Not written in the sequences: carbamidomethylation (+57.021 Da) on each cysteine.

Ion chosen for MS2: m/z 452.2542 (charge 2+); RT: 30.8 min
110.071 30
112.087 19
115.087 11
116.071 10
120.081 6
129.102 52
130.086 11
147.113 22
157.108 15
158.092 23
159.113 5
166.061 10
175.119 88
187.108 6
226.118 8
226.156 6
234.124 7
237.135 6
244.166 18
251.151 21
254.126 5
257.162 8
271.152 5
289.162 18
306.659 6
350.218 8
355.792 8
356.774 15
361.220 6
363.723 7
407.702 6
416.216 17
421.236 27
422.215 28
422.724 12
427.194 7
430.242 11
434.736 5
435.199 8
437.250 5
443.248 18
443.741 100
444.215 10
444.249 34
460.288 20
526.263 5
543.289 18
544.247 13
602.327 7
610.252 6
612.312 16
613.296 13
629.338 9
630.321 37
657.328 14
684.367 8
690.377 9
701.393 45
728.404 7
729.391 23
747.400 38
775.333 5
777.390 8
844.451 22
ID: RGTEVSVR
Match confidence: 0.99
Calculated mass: 902.4934 Da; Mass error: +0.5 ppm; Intensity explained: 51%; From protein: P-II family nitrogen regulator (GQ588_11915, A0A857DLN2); Termini: one end was not made by the enzyme; Order not shown by the fragments: T3-E4
Matched peaks:
  175.119 y1+ +R
  361.220 y3+ +SV
  460.288 y4+ +V
  690.377 y6+ +TE
  747.400 y7+ +G
  444.215 b4+
  543.289 b5+ +V
  630.321 b6+ +S
  729.391 b7+ +V
  157.108 y1-H2O+
  158.092 y1-NH3+
  257.162 y2-NH3+
  427.194 b4-NH3+
  526.263 b5-NH3+
  612.312 b6-H2O+
  613.296 b6-NH3+
  306.659 b6-H2O++
  602.327 a6+
  701.393 a7+
  443.248 precursor-H2O++
  443.741 precursor-NH3++
  159.113 internal VS-CO
  187.108 internal VS
  112.087 R-NH3 immonium

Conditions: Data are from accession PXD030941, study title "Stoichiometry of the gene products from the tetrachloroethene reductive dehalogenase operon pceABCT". The sample was obtained from Dehalobacter restrictus. The proteins underwent trypsin digestion. Fragmentation by HCD; spectra measured on Orbitrap Exploris 480.